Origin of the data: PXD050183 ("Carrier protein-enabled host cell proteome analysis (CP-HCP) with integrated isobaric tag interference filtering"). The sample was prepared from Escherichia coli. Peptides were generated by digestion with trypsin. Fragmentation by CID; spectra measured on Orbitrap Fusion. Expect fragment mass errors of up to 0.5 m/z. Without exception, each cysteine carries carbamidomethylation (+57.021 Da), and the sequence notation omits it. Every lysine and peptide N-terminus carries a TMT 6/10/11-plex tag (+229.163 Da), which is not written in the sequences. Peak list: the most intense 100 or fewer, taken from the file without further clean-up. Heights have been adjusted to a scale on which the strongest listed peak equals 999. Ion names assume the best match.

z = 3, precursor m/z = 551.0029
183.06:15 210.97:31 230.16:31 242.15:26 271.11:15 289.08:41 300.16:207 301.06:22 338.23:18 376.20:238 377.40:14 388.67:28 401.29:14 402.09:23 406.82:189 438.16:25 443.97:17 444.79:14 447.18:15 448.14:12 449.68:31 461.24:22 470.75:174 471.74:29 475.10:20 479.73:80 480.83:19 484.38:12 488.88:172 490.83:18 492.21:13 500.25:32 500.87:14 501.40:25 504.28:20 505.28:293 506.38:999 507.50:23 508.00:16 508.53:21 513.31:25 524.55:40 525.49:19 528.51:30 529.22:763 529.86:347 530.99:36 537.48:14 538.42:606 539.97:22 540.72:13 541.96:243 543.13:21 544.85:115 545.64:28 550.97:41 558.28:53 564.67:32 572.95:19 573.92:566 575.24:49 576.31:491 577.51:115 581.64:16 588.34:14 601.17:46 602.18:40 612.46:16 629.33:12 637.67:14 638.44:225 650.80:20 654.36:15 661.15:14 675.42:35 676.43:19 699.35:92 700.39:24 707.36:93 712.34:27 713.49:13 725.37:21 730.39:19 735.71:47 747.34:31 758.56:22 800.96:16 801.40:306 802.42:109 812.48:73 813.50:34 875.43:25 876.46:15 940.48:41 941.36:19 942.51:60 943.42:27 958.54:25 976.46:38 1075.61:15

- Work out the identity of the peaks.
  300.16 [b(3)^2+], 376.20 [y(1)], 377.40 [y(1) iso1], 388.67 [y(5)^2+], 470.75 [y(6)^2+], 488.88 [b(6)^2+], 505.28 [y(2)], 529.22 [b(7)-18^2+], 538.42 [b(7)^2+], 558.28 [y(3)-18], 573.92 [b(8)^2+], 576.31 [y(3)], 577.51 [y(3) iso1], 638.44 [b(9)^2+ or y(9)-18^2+], 675.42 [y(4)], 676.43 [y(4) iso1], 712.34 [b(4)], 713.49 [b(4) iso1], 875.43 [b(5)], 876.46 [b(5) iso1], 958.54 [b(6)-18], 976.46 [b(6)]

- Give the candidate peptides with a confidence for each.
  QQLLYTVAEK 0.99

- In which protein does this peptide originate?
  D-mannonate oxidoreductase (uxuB, P39160), residues 75 to 84.

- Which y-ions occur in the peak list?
  y1, y2, y3, y4, y5 and y6.

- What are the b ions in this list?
  b3, b4, b5, b6, b7 and b8.